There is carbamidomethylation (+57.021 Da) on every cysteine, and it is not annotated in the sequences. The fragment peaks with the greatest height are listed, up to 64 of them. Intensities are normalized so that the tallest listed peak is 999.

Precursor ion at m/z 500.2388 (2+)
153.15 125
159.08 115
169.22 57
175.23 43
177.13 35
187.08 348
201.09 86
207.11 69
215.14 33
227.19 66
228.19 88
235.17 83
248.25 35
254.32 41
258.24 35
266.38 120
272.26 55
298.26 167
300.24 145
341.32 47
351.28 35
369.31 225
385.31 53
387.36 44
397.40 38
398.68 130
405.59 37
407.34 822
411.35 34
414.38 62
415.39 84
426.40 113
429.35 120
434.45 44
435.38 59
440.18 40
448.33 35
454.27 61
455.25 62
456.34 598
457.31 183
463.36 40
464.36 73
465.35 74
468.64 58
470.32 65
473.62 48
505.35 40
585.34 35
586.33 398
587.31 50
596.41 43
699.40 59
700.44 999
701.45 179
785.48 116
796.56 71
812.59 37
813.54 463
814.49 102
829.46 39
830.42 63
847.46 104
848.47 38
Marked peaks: y1 +K(+6) = 153.15 | y2 +L = 266.38 | y3 +C = 426.40 | y4 +C = 586.33 | y5 +N = 700.44 | y6 +I = 813.54 | y6^2 = 407.34 | b2 +GE = 187.08 | b3 +I = 300.24 | b4 +N = 414.38 | b7 +CCL = 847.46 | y6-NH3 = 796.56 | b2-H2O = 169.22 | b7-H2O = 829.46 | b7-NH3 = 830.42 | a2 = 159.08 | a3 = 272.26 | y4 M+1 = 587.31 | y5 M+1 = 701.45 | y6 M+1 = 814.49 | b7 M+1 = 848.47
Leading candidate: GEINCCLK(+6)
Estimated probability: 99%
Modifications: a heavy SILAC label on K8; Elemental formula: C33[13C]6H68N12O14S2; Calculated monoisotopic mass: 998.4621 Da; Explained intensity: 57%; Bond coverage: 6 of 7; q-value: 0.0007; Protein match: Serine/threonine-protein kinase HRK1 (HRK1, Q08732); Protein's organism: Saccharomyces cerevisiae; Order taken from the database: G1-E2

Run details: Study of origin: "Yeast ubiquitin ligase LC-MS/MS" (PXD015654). Material from Saccharomyces cerevisiae was analysed. Sample conditions: material: cells; medium: synthetic complete medium (SILAC light/heavy); time: early logarithmic phase. enzyme=trypsin. The peptide ions were fragmented by CID; the mass spectrometer was LTQ Orbitrap Velos. MS2 resolution: low (0.5 m/z tolerance).